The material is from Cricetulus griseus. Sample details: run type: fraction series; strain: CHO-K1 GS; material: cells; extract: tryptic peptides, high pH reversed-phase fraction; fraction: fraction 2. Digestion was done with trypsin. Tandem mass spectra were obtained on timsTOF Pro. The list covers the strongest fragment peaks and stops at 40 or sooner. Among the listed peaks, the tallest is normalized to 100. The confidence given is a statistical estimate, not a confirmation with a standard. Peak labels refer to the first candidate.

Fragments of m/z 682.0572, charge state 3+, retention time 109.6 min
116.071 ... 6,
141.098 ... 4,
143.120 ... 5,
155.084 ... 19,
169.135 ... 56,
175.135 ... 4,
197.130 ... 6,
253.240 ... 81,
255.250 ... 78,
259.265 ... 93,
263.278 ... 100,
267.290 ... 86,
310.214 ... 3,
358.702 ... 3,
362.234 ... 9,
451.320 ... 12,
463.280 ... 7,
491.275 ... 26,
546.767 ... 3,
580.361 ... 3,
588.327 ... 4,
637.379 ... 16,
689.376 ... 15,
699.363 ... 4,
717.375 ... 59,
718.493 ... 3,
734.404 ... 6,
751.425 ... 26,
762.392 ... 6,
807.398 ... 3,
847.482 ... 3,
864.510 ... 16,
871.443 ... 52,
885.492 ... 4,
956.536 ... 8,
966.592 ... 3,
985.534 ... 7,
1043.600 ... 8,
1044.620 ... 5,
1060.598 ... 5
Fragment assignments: 451.320: y1 +K[+304.2071]; 580.361: y2 +E; 637.379: y3 +G; 751.425: y4 +N; 864.510: y5 +I; 362.234: b1 +[+304.2071]-G; 491.275: b2 +E; 588.327: b3 +P; 717.375: b4 +E; 871.443: b6 +PG; 734.404: y4-17; 847.482: y5-17; 1043.600: y7-17; 699.363: b4-18; 463.280: a2; 689.376: a4; 310.214: internal-IPV
First choice: [+304.2071]-GEPEPGIPVINGEK[+304.2071] (confident)
Error: +0.0 ppm
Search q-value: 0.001
Protein: Alpha-taxilin (Txlna, G3H949)
Position in protein: 120-133
Species: Cricetulus griseus
Neutral mass: 2043.150 Da
Cleavage: one end was not made by the enzyme